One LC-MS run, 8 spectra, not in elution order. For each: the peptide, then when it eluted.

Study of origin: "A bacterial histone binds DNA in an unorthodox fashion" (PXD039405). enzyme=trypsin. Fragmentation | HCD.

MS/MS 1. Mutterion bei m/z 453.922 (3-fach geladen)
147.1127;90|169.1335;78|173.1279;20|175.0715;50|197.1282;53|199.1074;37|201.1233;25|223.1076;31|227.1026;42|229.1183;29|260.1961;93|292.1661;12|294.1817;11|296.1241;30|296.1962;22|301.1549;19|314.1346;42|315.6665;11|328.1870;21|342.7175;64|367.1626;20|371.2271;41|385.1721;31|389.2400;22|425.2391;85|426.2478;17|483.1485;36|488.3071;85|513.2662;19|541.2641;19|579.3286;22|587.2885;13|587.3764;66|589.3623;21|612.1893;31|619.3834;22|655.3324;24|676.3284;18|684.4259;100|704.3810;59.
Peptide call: YKPESAPVVEIK [99%]
Ion assignments:
147.1127;90 y1|169.1335;78 none|173.1279;20 none|175.0715;50 none|197.1282;53 none|199.1074;37 none|201.1233;25 none|223.1076;31 none|227.1026;42 none|229.1183;29 none|260.1961;93 y2|292.1661;12 b2|294.1817;11 none|296.1241;30 int PES-H2O|296.1962;22 int PVV|301.1549;19 none|314.1346;42 int PES|315.6665;11 none|328.1870;21 int VVE|342.7175;64 y6 2+|367.1626;20 none|371.2271;41 y3-H2O|385.1721;31 int PESA|389.2400;22 y3|425.2391;85 int PVVE|426.2478;17 none|483.1485;36 none|488.3071;85 y4|513.2662;19 none|541.2641;19 none|579.3286;22 none|587.2885;13 none|587.3764;66 y5|589.3623;21 none|612.1893;31 none|619.3834;22 none|655.3324;24 none|676.3284;18 b6|684.4259;100 y6|704.3810;59 none.
RT: 62.3 min

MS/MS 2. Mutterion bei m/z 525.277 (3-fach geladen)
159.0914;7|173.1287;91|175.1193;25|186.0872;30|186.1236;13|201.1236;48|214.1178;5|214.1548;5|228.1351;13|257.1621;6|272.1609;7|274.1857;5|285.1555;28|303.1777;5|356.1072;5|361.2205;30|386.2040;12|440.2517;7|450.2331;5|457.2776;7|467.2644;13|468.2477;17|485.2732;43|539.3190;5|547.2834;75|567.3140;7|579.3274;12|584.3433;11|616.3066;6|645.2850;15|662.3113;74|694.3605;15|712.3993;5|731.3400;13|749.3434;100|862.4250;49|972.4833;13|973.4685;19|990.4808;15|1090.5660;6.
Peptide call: SLANVVQLSN(+0.98)GESVR [99%]
Ion assignments:
159.0914;7 none|173.1287;91 a2|175.1193;25 y1|186.0872;30 int AN|186.1236;13 int NV-CO|201.1236;48 b2|214.1178;5 int NV|214.1548;5 none|228.1351;13 int VQ|257.1621;6 y2-NH3|272.1609;7 b3|274.1857;5 y2|285.1555;28 int ANV|303.1777;5 none|356.1072;5 none|361.2205;30 y3|386.2040;12 b4|440.2517;7 none|450.2331;5 none|457.2776;7 a5|467.2644;13 b5-H2O|468.2477;17 b5-NH3|485.2732;43 b5|539.3190;5 none|547.2834;75 y5|567.3140;7 b6-NH3|579.3274;12 none|584.3433;11 b6|616.3066;6 none|645.2850;15 y6-NH3|662.3113;74 y6|694.3605;15 none|712.3993;5 b7|731.3400;13 y7-H2O|749.3434;100 y7|862.4250;49 y8|972.4833;13 y9-H2O|973.4685;19 y9-NH3|990.4808;15 y9|1090.5660;6 none.
RT: 100.9 min

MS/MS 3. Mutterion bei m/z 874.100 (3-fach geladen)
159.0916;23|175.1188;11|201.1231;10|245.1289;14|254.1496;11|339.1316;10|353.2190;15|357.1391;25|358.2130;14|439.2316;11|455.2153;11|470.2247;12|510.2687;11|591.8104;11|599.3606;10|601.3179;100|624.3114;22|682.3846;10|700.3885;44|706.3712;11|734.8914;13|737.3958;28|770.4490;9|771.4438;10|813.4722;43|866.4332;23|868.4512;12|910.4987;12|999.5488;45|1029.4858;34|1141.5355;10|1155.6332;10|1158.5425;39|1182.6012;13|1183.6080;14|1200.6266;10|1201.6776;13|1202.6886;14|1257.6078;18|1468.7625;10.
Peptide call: PFILQTALDNSYVEYELNAYTR [99%]
Ion assignments:
159.0916;23 none|175.1188;11 y1|201.1231;10 none|245.1289;14 b2|254.1496;11 none|339.1316;10 none|353.2190;15 none|357.1391;25 none|358.2130;14 b3|439.2316;11 y3|455.2153;11 none|470.2247;12 none|510.2687;11 y4|591.8104;11 none|599.3606;10 b5|601.3179;100 none|624.3114;22 y5|682.3846;10 b6-H2O|700.3885;44 none|706.3712;11 none|734.8914;13 none|737.3958;28 y6|770.4490;9 none|771.4438;10 b7|813.4722;43 none|866.4332;23 y7|868.4512;12 none|910.4987;12 none|999.5488;45 b9|1029.4858;34 none|1141.5355;10 none|1155.6332;10 none|1158.5425;39 y9|1182.6012;13 b11-H2O|1183.6080;14 b11-NH3|1200.6266;10 b11|1201.6776;13 none|1202.6886;14 none|1257.6078;18 y10|1468.7625;10 none.
RT: 138.2 min

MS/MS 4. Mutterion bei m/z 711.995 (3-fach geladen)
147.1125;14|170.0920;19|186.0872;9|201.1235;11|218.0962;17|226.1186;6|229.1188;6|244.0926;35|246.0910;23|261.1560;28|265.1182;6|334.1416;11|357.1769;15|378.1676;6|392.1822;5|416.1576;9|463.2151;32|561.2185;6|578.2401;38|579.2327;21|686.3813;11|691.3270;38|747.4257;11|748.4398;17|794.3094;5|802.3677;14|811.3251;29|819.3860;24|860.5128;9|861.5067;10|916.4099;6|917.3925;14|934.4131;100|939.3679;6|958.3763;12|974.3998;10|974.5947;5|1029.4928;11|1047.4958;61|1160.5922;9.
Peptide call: NMSTYVDYIIN(+0.98)QIDSDNK [99%]
Ion assignments:
147.1125;14 y1|170.0920;19 none|186.0872;9 none|201.1235;11 int IN(+0.98)-CO|218.0962;17 a2|226.1186;6 none|229.1188;6 int IN(+0.98)|244.0926;35 int N(+0.98)Q|246.0910;23 b2|261.1560;28 y2|265.1182;6 int TY|334.1416;11 none|357.1769;15 int IN(+0.98)Q|378.1676;6 int YVD|392.1822;5 int DYI|416.1576;9 b4-H2O|463.2151;32 y4|561.2185;6 y5-NH3|578.2401;38 y5|579.2327;21 none|686.3813;11 none|691.3270;38 y6|747.4257;11 none|748.4398;17 none|794.3094;5 b7-NH3|802.3677;14 none|811.3251;29 b7|819.3860;24 y7|860.5128;9 none|861.5067;10 none|916.4099;6 y8-H2O|917.3925;14 y8-NH3|934.4131;100 y8|939.3679;6 none|958.3763;12 none|974.3998;10 b8|974.5947;5 none|1029.4928;11 y9-H2O|1047.4958;61 y9|1160.5922;9 none.
RT: 126.9 min

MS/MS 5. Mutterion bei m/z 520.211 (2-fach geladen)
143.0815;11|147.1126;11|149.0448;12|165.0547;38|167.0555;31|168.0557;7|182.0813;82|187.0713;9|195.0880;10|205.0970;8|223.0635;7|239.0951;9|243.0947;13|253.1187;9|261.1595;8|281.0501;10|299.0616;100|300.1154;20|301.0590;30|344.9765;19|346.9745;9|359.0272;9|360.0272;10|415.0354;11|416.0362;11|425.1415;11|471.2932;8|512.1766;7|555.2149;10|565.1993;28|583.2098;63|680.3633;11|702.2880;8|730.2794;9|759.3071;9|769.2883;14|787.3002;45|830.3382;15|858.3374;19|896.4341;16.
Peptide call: HGDDSAFGAY [99%]
Ion assignments:
143.0815;11 none|147.1126;11 none|149.0448;12 none|165.0547;38 none|167.0555;31 none|168.0557;7 none|182.0813;82 y1|187.0713;9 none|195.0880;10 b2|205.0970;8 none|223.0635;7 none|239.0951;9 none|243.0947;13 none|253.1187;9 y2|261.1595;8 none|281.0501;10 none|299.0616;100 none|300.1154;20 none|301.0590;30 none|344.9765;19 none|346.9745;9 none|359.0272;9 none|360.0272;10 none|415.0354;11 none|416.0362;11 none|425.1415;11 b4|471.2932;8 none|512.1766;7 b5|555.2149;10 a6|565.1993;28 b6-H2O|583.2098;63 b6|680.3633;11 none|702.2880;8 a7|730.2794;9 b7|759.3071;9 a8|769.2883;14 b8-H2O|787.3002;45 b8|830.3382;15 a9|858.3374;19 b9|896.4341;16 none.
RT: 72.3 min

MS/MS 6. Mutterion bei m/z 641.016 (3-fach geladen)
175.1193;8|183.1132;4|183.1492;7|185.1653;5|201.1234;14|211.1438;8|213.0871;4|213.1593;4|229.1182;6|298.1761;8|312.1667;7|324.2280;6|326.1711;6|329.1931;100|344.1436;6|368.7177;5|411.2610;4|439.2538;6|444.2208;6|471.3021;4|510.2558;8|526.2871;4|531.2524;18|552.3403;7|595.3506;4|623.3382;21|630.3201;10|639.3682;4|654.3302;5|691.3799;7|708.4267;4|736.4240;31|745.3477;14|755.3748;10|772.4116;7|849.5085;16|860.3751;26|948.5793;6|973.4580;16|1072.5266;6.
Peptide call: PLSPDILLVLDDVSDPGR [99%]
Ion assignments:
175.1193;8 y1|183.1132;4 int LS-H2O|183.1492;7 a2|185.1653;5 int LV-CO|201.1234;14 int LS|211.1438;8 b2|213.0871;4 int PD|213.1593;4 int LV|229.1182;6 int DI|298.1761;8 b3|312.1667;7 y3-NH3|324.2280;6 none|326.1711;6 int PDI|329.1931;100 y3|344.1436;6 int LDD|368.7177;5 none|411.2610;4 none|439.2538;6 int PDIL|444.2208;6 y4|471.3021;4 none|510.2558;8 b5|526.2871;4 none|531.2524;18 y5|552.3403;7 int PDILL|595.3506;4 none|623.3382;21 b6|630.3201;10 y6|639.3682;4 none|654.3302;5 none|691.3799;7 none|708.4267;4 a7|736.4240;31 b7|745.3477;14 y7|755.3748;10 none|772.4116;7 none|849.5085;16 b8|860.3751;26 y8|948.5793;6 b9|973.4580;16 y9|1072.5266;6 y10.
RT: 139.7 min

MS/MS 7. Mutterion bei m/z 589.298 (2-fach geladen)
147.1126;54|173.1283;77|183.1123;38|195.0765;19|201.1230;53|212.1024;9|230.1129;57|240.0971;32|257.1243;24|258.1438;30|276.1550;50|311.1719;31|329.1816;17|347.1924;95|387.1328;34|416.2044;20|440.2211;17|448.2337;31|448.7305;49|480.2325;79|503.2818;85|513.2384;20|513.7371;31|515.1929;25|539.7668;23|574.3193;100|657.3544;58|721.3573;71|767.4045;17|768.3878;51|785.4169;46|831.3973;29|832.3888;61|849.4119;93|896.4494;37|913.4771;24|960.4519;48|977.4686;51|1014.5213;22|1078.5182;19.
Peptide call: VTQQM(+15.99)AGVAEK [99%]
Ion assignments:
147.1126;54 y1|173.1283;77 a2|183.1123;38 b2-H2O|195.0765;19 none|201.1230;53 b2|212.1024;9 int TQ-H2O|230.1129;57 int TQ|240.0971;32 none|257.1243;24 int QQ|258.1438;30 y2-H2O|276.1550;50 y2|311.1719;31 b3-H2O|329.1816;17 b3|347.1924;95 y3|387.1328;34 none|416.2044;20 y8-H2O 2+|440.2211;17 none|448.2337;31 none|448.7305;49 none|480.2325;79 y9-H2O 2+|503.2818;85 y5|513.2384;20 none|513.7371;31 none|515.1929;25 none|539.7668;23 y10 2+|574.3193;100 y6|657.3544;58 y7-CH4SO|721.3573;71 y7|767.4045;17 b8-CH4SO|768.3878;51 none|785.4169;46 y8-CH4SO|831.3973;29 b8|832.3888;61 y8-NH3|849.4119;93 y8|896.4494;37 none|913.4771;24 y9-CH4SO|960.4519;48 y9-NH3|977.4686;51 y9|1014.5213;22 y10-CH4SO|1078.5182;19 y10.
RT: 34.2 min

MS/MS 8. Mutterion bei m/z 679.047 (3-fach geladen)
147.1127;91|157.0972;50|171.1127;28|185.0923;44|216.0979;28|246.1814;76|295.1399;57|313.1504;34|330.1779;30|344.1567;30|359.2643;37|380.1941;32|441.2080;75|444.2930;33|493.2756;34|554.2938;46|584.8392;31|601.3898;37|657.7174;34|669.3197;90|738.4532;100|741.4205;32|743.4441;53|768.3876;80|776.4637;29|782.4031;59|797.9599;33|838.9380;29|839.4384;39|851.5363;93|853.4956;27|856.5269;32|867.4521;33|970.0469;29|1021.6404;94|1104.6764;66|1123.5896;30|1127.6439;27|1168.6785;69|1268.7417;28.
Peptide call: PSQQLDVVM(+15.99)GLLHEIIVK [99%]
Ion assignments:
147.1127;91 y1|157.0972;50 a2|171.1127;28 int GL|185.0923;44 b2|216.0979;28 int SQ|246.1814;76 y2|295.1399;57 b3-H2O|313.1504;34 b3|330.1779;30 none|344.1567;30 int SQQ|359.2643;37 y3|380.1941;32 int LHE|441.2080;75 b4|444.2930;33 none|493.2756;34 int LLHE|554.2938;46 b5|584.8392;31 y10 2+|601.3898;37 y5|657.7174;34 parent-CH4SO 3+|669.3197;90 b6|738.4532;100 y6|741.4205;32 y13 2+|743.4441;53 none|768.3876;80 b7|776.4637;29 none|782.4031;59 b14 2+|797.9599;33 y14 2+|838.9380;29 b15 2+|839.4384;39 b15 2+ isotope|851.5363;93 y7|853.4956;27 none|856.5269;32 none|867.4521;33 b8|970.0469;29 none|1021.6404;94 y9|1104.6764;66 y10-CH4SO|1123.5896;30 none|1127.6439;27 none|1168.6785;69 y10|1268.7417;28 none.
RT: 131.3 min